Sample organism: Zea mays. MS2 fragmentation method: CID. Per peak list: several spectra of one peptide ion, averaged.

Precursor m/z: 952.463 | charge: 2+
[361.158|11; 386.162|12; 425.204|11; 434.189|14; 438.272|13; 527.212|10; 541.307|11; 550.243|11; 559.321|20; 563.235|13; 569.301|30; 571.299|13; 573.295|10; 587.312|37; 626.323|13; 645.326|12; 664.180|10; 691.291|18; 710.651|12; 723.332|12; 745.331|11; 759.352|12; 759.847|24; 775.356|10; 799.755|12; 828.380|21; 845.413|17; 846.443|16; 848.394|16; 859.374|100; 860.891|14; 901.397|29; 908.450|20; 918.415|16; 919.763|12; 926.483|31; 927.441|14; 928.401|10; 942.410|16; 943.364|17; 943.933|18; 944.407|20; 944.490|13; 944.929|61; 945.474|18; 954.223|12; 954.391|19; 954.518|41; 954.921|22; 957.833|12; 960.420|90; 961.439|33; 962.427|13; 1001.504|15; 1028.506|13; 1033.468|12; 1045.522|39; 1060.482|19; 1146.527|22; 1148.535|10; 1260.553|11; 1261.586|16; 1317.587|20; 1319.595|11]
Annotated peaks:
- 386.16: internal AQEG
- 434.19: y(4)
- 559.32: a(6)
- 563.24: y(5)
- 569.30: b(6)-H2O
- 587.31: b(6)
- 626.32: b(7)-H2O
- 691.29: y(6)
- 759.35: y(15)++
- 828.38: b(9)-NH3
- 845.41: b(9)
- 859.37: y(8)
- 926.48: b(10)-H2O
- 927.44: b(10)-NH3
- 942.41: y(9)-H2O
- 943.93: precursor-NH3++
- 944.49: b(10)
- 960.42: y(9)
- 961.44: y(9) M+1
- 962.43: y(9) M+2
- 1028.51: b(11)-NH3
- 1045.52: b(11)
- 1146.53: y(11)
- 1260.55: y(12)
- 1317.59: y(13)
Match: ALAMSLGNSVTPAQEGDSR - very high
Molecular formula: C77H130N24O30S
Monoisotopic mass: 1902.9105 Da
Order taken from the database: A1-M4, S5-L6, P12-A13, G16-R19